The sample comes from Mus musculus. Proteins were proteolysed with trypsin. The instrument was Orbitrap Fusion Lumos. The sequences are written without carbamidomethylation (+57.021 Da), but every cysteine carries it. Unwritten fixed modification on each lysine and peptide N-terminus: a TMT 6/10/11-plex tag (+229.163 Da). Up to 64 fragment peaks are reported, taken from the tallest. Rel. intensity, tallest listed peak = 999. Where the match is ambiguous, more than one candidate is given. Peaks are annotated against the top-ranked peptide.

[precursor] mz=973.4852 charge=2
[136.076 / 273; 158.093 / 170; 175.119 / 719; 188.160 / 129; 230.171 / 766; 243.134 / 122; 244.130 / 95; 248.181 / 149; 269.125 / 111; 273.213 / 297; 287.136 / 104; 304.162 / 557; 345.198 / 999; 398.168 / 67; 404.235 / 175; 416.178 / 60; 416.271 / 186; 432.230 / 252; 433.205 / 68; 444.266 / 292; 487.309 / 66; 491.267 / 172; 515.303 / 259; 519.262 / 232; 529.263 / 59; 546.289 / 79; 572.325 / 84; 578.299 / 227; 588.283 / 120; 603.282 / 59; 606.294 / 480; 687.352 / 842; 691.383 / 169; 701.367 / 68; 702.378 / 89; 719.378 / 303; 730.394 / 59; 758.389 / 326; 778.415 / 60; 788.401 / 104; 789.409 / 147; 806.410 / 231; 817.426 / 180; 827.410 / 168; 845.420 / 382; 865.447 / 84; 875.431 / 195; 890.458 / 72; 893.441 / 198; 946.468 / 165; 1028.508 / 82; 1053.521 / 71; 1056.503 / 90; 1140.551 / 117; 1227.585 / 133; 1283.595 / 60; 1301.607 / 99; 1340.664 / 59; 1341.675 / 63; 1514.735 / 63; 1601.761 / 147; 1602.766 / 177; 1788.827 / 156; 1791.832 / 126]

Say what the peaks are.
y1 +R (175.119), y2 +E (304.162), y3 +E (433.205), y4 +L (546.289), y6 +GV (702.378), y7 +S (789.409), y8 +T (890.458), y9 +Y (1053.521), y10 +S (1140.551), y11 +S (1227.585), y12 +L (1340.664), y14 +SS (1514.735), y15 +S (1601.761), b1 +D (345.198), b2 +S (432.230), b3 +S (519.262), b4 +S (606.294), b5 +L (719.378), b6 +S (806.410), b7 +S (893.441), b8 +Y (1056.503), b11 +TSG (1301.607), y1-NH3 (158.093), y2-NH3 (287.136), y3-NH3 (416.178), y4-NH3 (529.263), b4-H2O (588.283), b5-H2O (701.367), b6-H2O (788.401), b7-H2O (875.431), b11-H2O (1283.595), a2 (404.235), a3 (491.267), a4 (578.299), a5 (691.383), a6 (778.415), a7 (865.447), a8 (1028.508), internal LE (243.134), internal SGV (244.130), Y immonium (136.076), cleaved tag (230.171), y12 isotope (1341.675), y15 isotope (1602.766)

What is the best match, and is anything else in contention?
DSSSLSSYTSGVLEER - confident, 99%

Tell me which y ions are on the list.
y1, y2, y3, y4, y6, y7, y8, y9, y10, y11, y12, y14 and y15.

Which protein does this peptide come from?
Cdc42 effector protein 4 (Cdc42ep4, Q9JM96), residues 299 to 314.

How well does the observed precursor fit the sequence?
Using the theoretical m/z of 973.4812, one obtains an error of +4.1 ppm.

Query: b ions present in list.
b1, b2, b3, b4, b5, b6, b7, b8 and b11.